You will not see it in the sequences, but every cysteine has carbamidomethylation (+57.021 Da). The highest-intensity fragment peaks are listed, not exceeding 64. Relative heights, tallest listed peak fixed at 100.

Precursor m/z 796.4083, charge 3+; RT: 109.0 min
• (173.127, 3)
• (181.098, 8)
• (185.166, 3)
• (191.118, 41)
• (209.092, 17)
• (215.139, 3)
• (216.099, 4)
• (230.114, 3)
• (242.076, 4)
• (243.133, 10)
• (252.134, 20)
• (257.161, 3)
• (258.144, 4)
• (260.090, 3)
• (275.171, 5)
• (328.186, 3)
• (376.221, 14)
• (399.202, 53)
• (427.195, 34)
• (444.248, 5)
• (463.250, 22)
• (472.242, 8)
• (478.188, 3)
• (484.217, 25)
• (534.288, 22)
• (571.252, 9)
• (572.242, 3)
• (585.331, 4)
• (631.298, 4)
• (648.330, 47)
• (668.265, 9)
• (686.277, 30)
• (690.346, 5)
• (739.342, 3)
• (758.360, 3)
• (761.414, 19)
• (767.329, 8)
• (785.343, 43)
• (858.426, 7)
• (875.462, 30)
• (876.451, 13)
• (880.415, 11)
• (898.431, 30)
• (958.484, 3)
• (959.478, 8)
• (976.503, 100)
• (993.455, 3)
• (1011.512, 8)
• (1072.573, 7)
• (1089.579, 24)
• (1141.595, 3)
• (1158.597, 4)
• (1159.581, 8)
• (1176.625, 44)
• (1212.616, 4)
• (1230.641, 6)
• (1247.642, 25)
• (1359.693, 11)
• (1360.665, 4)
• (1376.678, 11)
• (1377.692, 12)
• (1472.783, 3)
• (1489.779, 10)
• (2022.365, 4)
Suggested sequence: (pyro)-QPAFGSDVLLEASLTNLNASTQK
How sure: 0.99
Chemical formula: C104H167N27O37
Intensity explained: 82%
Protein match: Autophagy-related protein 2 (SMACR_05551, A0A8S8ZW19)
Residues: 718-740
Species: Sordaria macrospora
Order not shown by the fragments: Q1-P2, A3-F4, Q22-K23
Interpreted peaks: 181.098 is a2; 209.092 is b2; 215.139 is internal LT; 216.099 is internal TN; 230.114 is internal TQ; 243.133 is internal LE; 252.134 is a3; 257.161 is y2-H2O; 258.144 is y2-NH3; 275.171 is y2; 328.186 is internal DVL; 376.221 is y3; 399.202 is a4; 427.195 is b4; 463.250 is y4; 484.217 is b5; 534.288 is y5; 571.252 is b6; 631.298 is y6-NH3; 648.330 is y6; 668.265 is b7-H2O; 686.277 is b7; 761.414 is y7; 767.329 is b8-H2O; 785.343 is b8; 858.426 is y8-NH3; 875.462 is y8; 880.415 is b9-H2O; 898.431 is b9; 958.484 is y9-H2O; 959.478 is y9-NH3; 976.503 is y9; 1011.512 is b10; 1089.579 is y10; 1158.597 is y11-H2O; 1159.581 is y11-NH3; 1176.625 is y11; 1230.641 is y12-NH3; 1247.642 is y12; 1489.779 is y14

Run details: Taxon: Sordaria macrospora. Experimental condition: strain: R19027 (wild type); genotype: wild type; genome: PRJNA391581; material: mycelium; time: 7 days; medium: BMM liquid medium; method: trypsin digestion, pH 8. Proteolysis: trypsin.